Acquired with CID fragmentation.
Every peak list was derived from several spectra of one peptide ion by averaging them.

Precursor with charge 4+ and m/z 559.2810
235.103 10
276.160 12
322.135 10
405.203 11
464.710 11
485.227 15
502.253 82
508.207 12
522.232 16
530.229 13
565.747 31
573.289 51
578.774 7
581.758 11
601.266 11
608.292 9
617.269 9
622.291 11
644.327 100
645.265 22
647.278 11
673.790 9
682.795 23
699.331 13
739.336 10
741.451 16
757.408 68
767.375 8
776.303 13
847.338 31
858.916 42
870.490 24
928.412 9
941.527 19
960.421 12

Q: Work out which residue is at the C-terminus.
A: Arginine [R].

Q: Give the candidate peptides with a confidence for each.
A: YASPVPSHADHMAILAAPETR
Confidence: 99%

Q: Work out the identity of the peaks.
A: 644.327 y6 | 502.253 y4 | 757.408 y7 | 573.289 y5 | 858.916 y16++ | 870.490 y8 | 682.795 b13++ | 645.265 int PSHADH | 941.527 y9 | 485.227 y4-NH3 | 276.160 y2 | 508.207 int PSHAD | 647.278 b12++ | 405.203 y3 | 581.758 b11++ | 322.135 b3 | 235.103 b2 | 739.336 b14++ | 673.790 b13-H2O++

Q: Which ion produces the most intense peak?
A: m/z 644.327 represents y6, namely the last 6 residues (AAPETR), charge 1+.

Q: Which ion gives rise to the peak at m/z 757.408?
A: The signal at m/z 757.408 corresponds to y7, namely the last 7 residues (LAAPETR), charge 1+.